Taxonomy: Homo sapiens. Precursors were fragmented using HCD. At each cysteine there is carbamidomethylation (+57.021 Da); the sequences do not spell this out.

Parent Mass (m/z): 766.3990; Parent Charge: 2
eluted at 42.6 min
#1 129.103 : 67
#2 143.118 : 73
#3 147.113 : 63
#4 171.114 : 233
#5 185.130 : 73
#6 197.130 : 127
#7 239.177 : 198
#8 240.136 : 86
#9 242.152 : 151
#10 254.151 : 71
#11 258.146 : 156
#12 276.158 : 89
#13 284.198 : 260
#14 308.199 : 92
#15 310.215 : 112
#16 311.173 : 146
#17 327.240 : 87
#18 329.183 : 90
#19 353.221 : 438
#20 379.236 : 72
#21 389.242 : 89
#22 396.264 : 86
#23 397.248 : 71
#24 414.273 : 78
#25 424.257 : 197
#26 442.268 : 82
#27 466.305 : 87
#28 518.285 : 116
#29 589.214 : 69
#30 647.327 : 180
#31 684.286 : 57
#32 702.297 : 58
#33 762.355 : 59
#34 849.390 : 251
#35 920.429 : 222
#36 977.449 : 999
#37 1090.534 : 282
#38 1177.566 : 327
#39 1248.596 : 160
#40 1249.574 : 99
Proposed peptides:
1. IGLASLGASDEEIEK: 0.99
PTMs: none | Precursor error: +3.7 ppm | Explained intensity: 69% | Bond coverage: 13 of 14 | Protein's organism: Homo sapiens
Fragment assignments:
| m/z | ion |
|---|---|
| 147.113 | y1+ |
| 276.158 | y2+ |
| 389.242 | y3+ |
| 518.285 | y4+ |
| 647.327 | y5+ |
| 762.355 | y6+ |
| 849.390 | y7+ |
| 920.429 | y8+ |
| 977.449 | y9+ |
| 1090.534 | y10+ |
| 1177.566 | y11+ |
| 1248.596 | y12+ |
| 171.114 | b2+ |
| 284.198 | b3+ |
| 442.268 | b5+ |
| 129.103 | y1-H2O+ |
| 258.146 | y2-H2O+ |
| 424.257 | b5-H2O+ |
| 143.118 | a2+ |
| 414.273 | a5+ |
| 185.130 | internal LA |
| 242.152 | internal GLA |
| 329.183 | internal GLAS |